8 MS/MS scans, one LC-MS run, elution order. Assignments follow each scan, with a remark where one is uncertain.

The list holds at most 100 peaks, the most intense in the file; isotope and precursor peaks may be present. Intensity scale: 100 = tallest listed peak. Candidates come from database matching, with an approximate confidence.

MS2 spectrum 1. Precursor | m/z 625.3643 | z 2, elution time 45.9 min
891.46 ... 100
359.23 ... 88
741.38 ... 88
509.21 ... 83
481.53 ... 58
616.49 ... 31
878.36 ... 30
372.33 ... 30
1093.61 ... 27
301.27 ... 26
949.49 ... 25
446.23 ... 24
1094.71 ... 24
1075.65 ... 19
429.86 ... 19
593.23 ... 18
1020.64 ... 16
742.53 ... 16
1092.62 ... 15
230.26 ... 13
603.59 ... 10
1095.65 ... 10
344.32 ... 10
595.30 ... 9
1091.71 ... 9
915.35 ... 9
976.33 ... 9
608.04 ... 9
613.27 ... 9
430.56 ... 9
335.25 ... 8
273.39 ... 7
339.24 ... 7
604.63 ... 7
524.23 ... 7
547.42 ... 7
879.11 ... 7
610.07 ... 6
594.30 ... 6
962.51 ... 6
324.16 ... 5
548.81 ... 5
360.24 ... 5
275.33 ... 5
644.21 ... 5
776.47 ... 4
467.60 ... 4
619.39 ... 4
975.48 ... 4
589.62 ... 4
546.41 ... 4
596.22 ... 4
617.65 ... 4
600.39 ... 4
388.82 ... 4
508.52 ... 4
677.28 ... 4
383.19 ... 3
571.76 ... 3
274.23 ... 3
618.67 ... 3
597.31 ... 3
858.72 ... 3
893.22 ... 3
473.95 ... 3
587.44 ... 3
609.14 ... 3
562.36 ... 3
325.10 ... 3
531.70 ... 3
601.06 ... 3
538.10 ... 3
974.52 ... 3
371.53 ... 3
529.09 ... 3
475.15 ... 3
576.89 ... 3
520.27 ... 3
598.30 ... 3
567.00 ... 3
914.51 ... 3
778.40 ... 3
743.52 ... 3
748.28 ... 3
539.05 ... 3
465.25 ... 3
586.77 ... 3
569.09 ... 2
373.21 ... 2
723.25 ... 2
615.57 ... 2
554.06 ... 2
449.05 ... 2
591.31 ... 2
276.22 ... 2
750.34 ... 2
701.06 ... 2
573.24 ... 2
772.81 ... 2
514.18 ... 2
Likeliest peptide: [+229.1629]-AAHPAVDAIR - 99%
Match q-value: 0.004
Cleavage: one end was not made by the enzyme
Fragment assignments: 301.27 b(1)+; 344.32 a(2)+; 359.23 y(3)+; 360.24 y(3)+ iso1; 372.33 b(2)+; 373.21 b(2)+ iso1; 446.23 b(7)++; 509.21 b(3)+; 573.24 y(5)+; 616.49 precursor-H2O++; 677.28 b(5)+; 741.38 y(7)+; 742.53 y(7)+ iso1; 776.47 b(6)+; 878.36 y(8)+; 891.46 b(7)+; 949.49 y(9)+; 962.51 b(8)+; 1075.65 b(9)+

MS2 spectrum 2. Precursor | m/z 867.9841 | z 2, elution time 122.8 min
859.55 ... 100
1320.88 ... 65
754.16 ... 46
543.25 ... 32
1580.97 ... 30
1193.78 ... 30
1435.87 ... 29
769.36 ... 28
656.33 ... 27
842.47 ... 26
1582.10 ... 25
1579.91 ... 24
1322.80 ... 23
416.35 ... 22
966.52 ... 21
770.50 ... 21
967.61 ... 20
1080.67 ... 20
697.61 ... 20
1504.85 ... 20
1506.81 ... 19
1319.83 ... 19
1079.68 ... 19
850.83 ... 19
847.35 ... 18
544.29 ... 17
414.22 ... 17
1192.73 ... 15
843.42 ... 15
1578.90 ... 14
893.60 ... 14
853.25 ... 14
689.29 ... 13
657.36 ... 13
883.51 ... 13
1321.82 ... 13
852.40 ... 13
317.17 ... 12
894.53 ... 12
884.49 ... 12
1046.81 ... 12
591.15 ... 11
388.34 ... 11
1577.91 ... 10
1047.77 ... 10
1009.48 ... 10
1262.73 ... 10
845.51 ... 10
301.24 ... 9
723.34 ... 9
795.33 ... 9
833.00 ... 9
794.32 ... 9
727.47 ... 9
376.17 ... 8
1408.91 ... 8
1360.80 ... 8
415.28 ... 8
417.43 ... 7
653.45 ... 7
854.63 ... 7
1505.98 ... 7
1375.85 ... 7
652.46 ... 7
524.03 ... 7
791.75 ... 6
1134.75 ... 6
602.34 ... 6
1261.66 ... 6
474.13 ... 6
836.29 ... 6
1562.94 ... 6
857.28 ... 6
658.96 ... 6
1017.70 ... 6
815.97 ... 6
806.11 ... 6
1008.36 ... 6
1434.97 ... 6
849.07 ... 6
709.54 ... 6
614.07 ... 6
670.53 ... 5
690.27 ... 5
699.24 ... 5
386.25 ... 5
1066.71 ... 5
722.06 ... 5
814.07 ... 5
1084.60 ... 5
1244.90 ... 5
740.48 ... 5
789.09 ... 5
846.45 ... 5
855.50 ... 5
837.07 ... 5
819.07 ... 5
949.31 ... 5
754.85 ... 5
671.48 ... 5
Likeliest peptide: [+229.1629]-ALELLNYSQ[+0.9840]IQGR - 50%; alternatively [+229.1629]-ALELLNYSQIQ[+0.9840]GR - 45%
The site of the modification is ambiguous.
Fragment assignments for the first candidate: 301.24 b(1)+; 386.25 a(2)+; 414.22 b(2)+; 543.25 b(3)+; 602.34 y(5)+; 656.33 b(4)+; 657.36 b(4)+ iso1; 689.29 y(6)+; 690.27 y(6)+ iso1; 769.36 b(5)+; 852.40 y(7)+; 883.51 b(6)+; 949.31 y(8)-NH3+; 966.52 y(8)+; 1079.68 y(9)+; 1192.73 y(10)+; 1262.73 b(9)+; 1375.85 b(10)+

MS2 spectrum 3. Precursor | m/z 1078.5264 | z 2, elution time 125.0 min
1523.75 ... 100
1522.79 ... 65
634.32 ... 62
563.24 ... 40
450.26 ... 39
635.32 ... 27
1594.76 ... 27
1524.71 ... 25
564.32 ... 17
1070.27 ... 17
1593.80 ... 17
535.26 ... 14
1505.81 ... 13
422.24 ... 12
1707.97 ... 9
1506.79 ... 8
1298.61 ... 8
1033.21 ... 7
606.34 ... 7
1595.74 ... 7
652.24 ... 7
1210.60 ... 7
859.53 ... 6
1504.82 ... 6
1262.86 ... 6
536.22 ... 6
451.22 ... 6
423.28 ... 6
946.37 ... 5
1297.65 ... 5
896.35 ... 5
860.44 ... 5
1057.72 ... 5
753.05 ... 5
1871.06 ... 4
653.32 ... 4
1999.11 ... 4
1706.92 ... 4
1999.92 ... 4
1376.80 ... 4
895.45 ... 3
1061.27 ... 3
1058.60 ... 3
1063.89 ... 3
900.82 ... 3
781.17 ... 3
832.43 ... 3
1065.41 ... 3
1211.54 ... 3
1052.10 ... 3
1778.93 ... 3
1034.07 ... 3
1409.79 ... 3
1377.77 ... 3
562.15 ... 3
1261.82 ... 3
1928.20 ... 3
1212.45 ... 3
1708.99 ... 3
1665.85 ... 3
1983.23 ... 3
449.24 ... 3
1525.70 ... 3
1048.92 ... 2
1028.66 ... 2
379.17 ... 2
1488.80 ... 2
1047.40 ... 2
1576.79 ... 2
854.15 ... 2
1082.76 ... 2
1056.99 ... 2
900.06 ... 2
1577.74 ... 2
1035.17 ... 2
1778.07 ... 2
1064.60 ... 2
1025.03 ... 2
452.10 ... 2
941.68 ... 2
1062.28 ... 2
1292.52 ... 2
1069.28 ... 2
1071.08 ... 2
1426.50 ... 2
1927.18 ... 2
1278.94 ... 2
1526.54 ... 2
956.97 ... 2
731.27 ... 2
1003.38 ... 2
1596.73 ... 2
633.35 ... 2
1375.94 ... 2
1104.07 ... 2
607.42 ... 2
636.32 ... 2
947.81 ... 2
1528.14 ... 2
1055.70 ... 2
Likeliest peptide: [+229.1629]-GYLAPQSEWNEC[+57.0215]LFGR - 99%
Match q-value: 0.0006
Cleavage: one end was not made by the enzyme
Fragment assignments: 379.17 y(3)+; 422.24 a(2)+; 450.26 b(2)+; 451.22 b(2)+ iso1; 535.26 a(3)+; 563.24 b(3)+; 564.32 b(3)+ iso1; 634.32 b(4)+; 635.32 b(4)+ iso1; 652.24 y(5)+; 854.15 y(14)++; 859.53 b(6)+; 895.45 y(7)+; 946.37 b(7)+; 1057.72 b(8)-H2O+; 1064.60 y(8)-NH3+; 1210.60 y(9)+; 1211.54 y(9)+ iso1; 1261.82 b(9)+; 1297.65 y(10)+; 1505.81 y(12)-NH3+; 1506.79 y(12)-NH3+ iso1; 1522.79 y(12)+; 1576.79 y(13)-NH3+; 1577.74 y(13)-NH3+ iso1; 1593.80 y(13)+; 1706.92 y(14)+; 1778.07 b(13)+

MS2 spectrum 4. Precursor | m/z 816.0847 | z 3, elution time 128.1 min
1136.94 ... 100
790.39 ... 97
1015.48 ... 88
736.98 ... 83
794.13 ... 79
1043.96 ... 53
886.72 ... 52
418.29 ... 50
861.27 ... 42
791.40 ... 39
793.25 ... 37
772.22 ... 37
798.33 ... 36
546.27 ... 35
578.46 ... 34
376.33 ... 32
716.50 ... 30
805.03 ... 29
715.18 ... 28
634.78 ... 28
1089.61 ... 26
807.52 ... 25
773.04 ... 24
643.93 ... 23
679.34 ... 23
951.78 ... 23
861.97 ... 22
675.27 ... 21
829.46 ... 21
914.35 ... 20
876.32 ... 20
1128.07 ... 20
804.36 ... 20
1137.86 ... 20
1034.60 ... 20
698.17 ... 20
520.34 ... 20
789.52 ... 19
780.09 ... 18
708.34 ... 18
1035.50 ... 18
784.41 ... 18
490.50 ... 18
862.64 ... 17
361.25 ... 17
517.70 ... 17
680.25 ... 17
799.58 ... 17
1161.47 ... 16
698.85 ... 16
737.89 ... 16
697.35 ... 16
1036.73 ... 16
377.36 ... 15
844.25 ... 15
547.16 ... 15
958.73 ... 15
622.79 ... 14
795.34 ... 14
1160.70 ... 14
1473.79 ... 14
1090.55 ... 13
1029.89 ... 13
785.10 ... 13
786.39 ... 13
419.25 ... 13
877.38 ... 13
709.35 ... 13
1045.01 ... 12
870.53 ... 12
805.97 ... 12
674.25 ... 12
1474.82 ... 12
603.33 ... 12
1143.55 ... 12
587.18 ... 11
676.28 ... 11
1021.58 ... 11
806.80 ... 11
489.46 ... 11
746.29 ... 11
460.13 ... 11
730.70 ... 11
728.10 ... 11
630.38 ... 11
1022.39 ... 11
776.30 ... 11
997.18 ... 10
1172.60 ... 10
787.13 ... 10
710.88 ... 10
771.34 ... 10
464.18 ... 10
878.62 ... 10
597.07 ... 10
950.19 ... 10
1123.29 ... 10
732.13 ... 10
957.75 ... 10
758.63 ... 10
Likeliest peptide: LALSHDAPAPLSLADLADEQGWR - 99%
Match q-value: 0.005
Fragment assignments: 361.25 y(2)+; 418.29 y(3)+; 419.25 y(3)+ iso1; 546.27 y(4)+; 547.16 y(4)+ iso1; 578.46 b(12)-H2O++; 643.93 b(13)++; 675.27 y(5)+; 676.28 y(5)+ iso1; 679.34 b(14)++; 708.34 b(7)+; 736.98 b(15)++; 790.39 y(6)+; 791.40 y(6)+ iso1; 793.25 b(16)++; 861.27 y(7)+; 886.72 b(18)++; 1015.48 b(20)++; 1043.96 b(21)++; 1089.61 y(9)+; 1090.55 y(9)+ iso1; 1136.94 b(22)++; 1143.55 y(10)-NH3+; 1160.70 y(10)+; 1473.79 y(13)+; 1474.82 y(13)+ iso1

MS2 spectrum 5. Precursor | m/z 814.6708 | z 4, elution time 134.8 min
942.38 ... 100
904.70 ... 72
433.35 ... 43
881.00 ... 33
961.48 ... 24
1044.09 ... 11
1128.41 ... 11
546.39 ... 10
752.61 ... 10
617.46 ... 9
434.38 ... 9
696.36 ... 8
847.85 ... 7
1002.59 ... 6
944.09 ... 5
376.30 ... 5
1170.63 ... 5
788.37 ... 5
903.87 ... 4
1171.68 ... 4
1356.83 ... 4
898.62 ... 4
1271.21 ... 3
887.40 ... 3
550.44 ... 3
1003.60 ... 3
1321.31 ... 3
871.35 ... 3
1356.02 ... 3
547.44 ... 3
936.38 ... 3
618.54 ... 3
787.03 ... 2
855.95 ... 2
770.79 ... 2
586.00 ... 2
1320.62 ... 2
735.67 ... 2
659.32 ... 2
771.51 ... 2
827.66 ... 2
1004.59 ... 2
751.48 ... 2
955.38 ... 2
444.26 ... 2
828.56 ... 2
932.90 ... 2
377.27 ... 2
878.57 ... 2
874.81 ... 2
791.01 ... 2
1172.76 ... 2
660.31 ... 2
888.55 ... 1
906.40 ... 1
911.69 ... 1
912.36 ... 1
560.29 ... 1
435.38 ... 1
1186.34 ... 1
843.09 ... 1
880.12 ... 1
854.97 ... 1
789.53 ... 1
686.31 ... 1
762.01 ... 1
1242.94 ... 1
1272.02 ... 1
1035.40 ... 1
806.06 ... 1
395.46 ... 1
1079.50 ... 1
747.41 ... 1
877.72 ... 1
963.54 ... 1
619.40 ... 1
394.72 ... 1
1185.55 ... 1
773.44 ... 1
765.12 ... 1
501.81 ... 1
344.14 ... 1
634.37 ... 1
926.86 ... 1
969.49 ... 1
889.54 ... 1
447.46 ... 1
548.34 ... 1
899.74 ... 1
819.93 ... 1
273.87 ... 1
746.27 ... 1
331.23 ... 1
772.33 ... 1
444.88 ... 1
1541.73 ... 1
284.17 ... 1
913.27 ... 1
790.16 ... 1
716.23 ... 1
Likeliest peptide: [+229.1629]-GC[+57.0215]IVEVDPAPYAAW[+3.9949]YEQHYGVALGK[+229.1629] - 35%
Fragment assignments: 376.30 y(1)+; 377.27 y(1)+ iso1; 433.35 y(2)+; 434.38 y(2)+ iso1; 546.39 y(3)+; 547.44 y(3)+ iso1; 550.44 b(8)++; 617.46 y(4)+; 618.54 y(4)+ iso1; 696.36 y(16)+++; 787.03 b(13)++; 788.37 b(5)+; 789.53 b(5)+ iso1; 887.40 b(6)+; 888.55 b(6)+ iso1; 904.70 y(14)-H2O++; 1002.59 b(7)+; 1003.60 b(7)+ iso1; 1170.63 b(9)+; 1171.68 b(9)+ iso1; 1320.62 b(21)++

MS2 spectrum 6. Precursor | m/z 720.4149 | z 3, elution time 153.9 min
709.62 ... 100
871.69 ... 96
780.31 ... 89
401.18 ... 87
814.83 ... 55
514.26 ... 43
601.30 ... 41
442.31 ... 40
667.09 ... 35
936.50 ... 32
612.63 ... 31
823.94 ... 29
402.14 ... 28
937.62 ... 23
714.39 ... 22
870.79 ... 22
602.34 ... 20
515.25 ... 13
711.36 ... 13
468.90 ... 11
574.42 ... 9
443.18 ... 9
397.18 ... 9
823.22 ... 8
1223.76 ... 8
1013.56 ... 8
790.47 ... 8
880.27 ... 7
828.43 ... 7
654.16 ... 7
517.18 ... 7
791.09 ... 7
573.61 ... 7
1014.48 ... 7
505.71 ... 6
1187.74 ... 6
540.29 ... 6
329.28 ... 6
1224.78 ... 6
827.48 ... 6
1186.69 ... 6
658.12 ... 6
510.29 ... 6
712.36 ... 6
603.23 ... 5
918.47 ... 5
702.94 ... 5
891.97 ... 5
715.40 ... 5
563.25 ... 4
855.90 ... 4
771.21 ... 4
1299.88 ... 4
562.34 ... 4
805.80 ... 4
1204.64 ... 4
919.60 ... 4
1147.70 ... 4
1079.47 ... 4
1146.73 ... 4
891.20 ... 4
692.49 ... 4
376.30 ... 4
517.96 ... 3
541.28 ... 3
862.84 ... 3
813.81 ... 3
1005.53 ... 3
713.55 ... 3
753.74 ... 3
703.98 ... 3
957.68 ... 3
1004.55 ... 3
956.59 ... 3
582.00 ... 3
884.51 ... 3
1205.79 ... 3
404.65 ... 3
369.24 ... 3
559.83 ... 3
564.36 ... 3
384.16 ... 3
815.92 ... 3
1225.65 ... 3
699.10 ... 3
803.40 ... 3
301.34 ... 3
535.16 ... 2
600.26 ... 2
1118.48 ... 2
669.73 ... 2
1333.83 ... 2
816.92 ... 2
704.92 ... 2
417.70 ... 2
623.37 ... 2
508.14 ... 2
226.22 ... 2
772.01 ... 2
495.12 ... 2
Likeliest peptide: [+229.1629]-VLPN[+0.9840]GPQPLGELLSIPER - 90%
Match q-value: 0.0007
Fragment assignments: 329.28 b(1)+; 384.16 y(3)-NH3+; 401.18 y(3)+; 402.14 y(3)+ iso1; 442.31 b(2)+; 443.18 b(2)+ iso1; 468.90 b(7)++; 514.26 y(4)+; 515.25 y(4)+ iso1; 601.30 y(5)+; 612.63 y(11)++; 667.09 b(11)++; 711.36 b(5)+; 712.36 b(5)+ iso1; 714.39 y(6)+; 715.40 y(6)+ iso1; 780.31 b(13)++; 790.47 b(6)-H2O+; 823.94 b(14)++; 827.48 y(7)+; 918.47 b(7)-H2O+; 919.60 b(7)-H2O+ iso1; 936.50 b(7)+; 937.62 b(7)+ iso1; 956.59 y(8)+; 1013.56 y(9)+; 1146.73 b(9)+; 1223.76 y(11)+; 1224.78 y(11)+ iso1

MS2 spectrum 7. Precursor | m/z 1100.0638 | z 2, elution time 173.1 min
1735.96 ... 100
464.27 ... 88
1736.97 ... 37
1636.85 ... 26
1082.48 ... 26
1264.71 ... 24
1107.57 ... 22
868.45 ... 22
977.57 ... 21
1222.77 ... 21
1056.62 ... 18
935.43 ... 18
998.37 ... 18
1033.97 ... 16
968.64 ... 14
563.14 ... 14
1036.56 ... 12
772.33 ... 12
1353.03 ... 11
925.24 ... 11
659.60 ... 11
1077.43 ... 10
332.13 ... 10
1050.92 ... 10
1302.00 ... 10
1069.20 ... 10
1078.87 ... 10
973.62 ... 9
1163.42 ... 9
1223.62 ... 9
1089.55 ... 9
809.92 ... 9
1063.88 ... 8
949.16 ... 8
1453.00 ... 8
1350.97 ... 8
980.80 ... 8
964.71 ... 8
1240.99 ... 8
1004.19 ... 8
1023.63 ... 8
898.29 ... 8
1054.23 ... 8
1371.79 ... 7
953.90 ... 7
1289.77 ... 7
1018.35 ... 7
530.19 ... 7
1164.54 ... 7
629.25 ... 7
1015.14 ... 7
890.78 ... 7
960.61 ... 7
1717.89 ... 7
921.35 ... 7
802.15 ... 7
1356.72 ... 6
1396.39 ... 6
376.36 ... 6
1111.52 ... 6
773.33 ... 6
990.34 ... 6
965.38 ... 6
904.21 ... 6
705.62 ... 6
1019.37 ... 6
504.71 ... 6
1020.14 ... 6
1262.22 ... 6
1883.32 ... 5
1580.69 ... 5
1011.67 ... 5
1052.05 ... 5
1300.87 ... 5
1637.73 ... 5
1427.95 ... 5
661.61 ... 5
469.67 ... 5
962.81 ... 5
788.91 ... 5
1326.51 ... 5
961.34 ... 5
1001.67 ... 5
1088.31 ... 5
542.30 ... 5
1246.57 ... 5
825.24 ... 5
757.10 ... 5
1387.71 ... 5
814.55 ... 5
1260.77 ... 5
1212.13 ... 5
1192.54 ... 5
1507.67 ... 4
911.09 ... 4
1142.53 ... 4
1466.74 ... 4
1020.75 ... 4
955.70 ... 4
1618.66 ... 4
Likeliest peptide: [+229.1629]-SVQDLYTADPFGLVPYAN - 99%
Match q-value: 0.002
Cleavage: one end was not made by the enzyme
Fragment assignments: 464.27 y(4)+; 563.14 y(5)+; 659.60 b(4)+; 772.33 b(5)+; 773.33 b(5)+ iso1; 935.43 b(6)+; 960.61 y(9)-NH3+; 977.57 y(9)+; 1036.56 b(7)+; 1089.55 b(8)-H2O+; 1107.57 b(8)+; 1163.42 y(11)+; 1164.54 y(11)+ iso1; 1222.77 b(9)+; 1223.62 b(9)+ iso1; 1246.57 y(12)-H2O+; 1264.71 y(12)+; 1466.74 b(11)+; 1636.85 b(13)+; 1717.89 b(14)-H2O+; 1735.96 b(14)+; 1736.97 b(14)+ iso1

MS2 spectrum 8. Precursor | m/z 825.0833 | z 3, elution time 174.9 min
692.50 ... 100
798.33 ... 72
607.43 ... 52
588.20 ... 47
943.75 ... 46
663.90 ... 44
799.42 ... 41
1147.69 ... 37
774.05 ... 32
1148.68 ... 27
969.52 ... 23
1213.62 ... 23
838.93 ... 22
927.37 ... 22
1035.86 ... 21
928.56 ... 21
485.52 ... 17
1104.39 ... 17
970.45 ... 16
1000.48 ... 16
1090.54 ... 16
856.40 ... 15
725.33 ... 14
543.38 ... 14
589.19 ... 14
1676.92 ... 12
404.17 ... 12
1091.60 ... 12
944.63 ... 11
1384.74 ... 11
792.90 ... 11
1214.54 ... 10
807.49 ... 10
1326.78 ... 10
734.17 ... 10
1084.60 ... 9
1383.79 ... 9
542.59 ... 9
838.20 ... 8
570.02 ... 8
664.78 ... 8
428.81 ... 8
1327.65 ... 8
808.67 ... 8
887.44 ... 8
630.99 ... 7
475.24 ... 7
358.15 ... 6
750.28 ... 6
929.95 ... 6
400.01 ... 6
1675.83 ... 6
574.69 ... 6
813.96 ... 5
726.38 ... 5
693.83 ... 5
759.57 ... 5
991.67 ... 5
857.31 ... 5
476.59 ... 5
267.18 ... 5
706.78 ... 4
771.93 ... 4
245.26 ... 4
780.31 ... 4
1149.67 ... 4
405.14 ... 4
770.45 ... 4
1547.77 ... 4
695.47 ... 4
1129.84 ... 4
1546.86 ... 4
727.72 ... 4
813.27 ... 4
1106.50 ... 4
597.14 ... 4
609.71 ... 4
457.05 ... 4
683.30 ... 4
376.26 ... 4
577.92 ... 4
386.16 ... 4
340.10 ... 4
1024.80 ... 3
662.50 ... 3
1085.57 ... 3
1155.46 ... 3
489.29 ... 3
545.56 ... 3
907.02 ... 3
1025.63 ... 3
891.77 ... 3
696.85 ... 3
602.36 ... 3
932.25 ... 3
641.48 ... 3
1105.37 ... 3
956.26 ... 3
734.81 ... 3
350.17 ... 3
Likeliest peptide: [+229.1629]-YGFQMLDELGYEPILAHTF - 99%
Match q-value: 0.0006
Cleavage: one end was not made by the enzyme
Fragment assignments: 267.18 y(2)+; 386.16 y(3)-H2O+; 404.17 y(3)+; 405.14 y(3)+ iso1; 475.24 y(4)+; 485.52 b(6)++; 588.20 y(5)+; 589.19 y(5)+ iso1; 607.43 b(8)++; 630.99 y(11)++; 663.90 b(9)++; 692.50 b(10)++; 695.47 y(12)++; 725.33 b(4)+; 726.38 b(4)+ iso1; 774.05 b(11)++; 798.33 y(7)+; 799.42 y(7)+ iso1; 838.20 b(12)++ or b(5)-H2O+; 856.40 b(5)+; 857.31 b(5)+ iso1; 927.37 y(8)+; 943.75 b(14)++; 969.52 b(6)+; 970.45 b(6)+ iso1; 1000.48 b(15)++; 1035.86 b(16)++; 1084.60 b(7)+; 1085.57 b(7)+ iso1; 1090.54 y(9)+; 1091.60 y(9)+ iso1; 1104.39 b(17)++; 1147.69 y(10)+; 1148.68 y(10)+ iso1; 1213.62 b(8)+; 1214.54 b(8)+ iso1; 1326.78 b(9)+; 1327.65 b(9)+ iso1; 1383.79 b(10)+; 1546.86 b(11)+; 1547.77 b(11)+ iso1; 1675.83 b(12)+

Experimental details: The sample was prepared from Paratrimastix pyriformis. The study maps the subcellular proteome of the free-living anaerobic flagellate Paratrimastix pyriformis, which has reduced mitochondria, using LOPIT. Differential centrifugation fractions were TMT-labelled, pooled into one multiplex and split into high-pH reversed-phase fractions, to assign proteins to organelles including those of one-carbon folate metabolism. Sample conditions: material: cells; tmt channels: differential centrifugation subcellular fractions (LOPIT). Proteolytic enzyme: trypsin. Instrument: Orbitrap Fusion; fragmentation: CID. Fragment tolerance: 0.5 m/z.